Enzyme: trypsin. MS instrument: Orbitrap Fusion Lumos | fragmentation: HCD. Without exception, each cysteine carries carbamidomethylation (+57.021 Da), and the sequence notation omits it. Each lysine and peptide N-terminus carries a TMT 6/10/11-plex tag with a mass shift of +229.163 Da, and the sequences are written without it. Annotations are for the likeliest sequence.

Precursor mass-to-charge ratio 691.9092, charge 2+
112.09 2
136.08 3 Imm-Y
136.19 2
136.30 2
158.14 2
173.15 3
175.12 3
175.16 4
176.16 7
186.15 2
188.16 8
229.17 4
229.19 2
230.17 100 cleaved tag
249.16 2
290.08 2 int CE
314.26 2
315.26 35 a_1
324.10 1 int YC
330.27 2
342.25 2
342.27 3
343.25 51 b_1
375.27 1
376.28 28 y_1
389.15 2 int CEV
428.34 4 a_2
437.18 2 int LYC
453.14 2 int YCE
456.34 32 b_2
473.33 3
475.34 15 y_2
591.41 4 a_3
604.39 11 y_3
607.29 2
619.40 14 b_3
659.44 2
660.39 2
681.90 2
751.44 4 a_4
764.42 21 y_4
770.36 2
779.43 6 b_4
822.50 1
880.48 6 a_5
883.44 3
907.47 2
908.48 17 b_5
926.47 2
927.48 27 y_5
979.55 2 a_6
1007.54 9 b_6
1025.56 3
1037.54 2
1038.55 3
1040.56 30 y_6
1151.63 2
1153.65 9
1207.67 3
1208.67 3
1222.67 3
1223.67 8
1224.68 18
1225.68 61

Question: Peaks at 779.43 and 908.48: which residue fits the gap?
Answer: Spacing 129.05 -> glutamate (E), residue mass 129.04.

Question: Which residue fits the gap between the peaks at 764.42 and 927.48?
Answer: The step is 163.06; tyrosine (Y) has residue mass 163.06 and matches it.

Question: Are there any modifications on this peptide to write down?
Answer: No modification to report.

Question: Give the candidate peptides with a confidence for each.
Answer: ILYCEVK, 99%

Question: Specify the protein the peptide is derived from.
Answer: SynR (synR, Q31KD0), residues 254 to 260.